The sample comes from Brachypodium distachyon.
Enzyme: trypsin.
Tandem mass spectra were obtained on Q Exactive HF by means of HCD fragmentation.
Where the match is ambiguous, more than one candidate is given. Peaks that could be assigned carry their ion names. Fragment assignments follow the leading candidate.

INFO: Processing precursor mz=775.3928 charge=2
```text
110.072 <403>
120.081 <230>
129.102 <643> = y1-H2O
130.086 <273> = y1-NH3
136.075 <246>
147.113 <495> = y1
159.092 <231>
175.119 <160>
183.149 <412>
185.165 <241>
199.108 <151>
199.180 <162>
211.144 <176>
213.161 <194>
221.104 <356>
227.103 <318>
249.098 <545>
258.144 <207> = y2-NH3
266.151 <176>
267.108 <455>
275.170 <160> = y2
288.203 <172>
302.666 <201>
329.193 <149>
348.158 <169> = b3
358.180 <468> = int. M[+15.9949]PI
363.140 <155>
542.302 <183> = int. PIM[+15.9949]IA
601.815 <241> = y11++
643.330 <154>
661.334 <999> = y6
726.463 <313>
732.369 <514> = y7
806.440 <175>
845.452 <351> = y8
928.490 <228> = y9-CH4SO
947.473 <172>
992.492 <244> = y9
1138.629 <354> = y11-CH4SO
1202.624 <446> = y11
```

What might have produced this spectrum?
LSM[+15.9949]PIM[+15.9949]IAPSAMQK
Match probability: 99%

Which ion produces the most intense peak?
Assignment for m/z 661.334: y6, i.e. the last 6 residues (PSAMQK), charge 1+.

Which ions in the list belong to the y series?
y1, y2, y6, y7, y8, y9 and y11.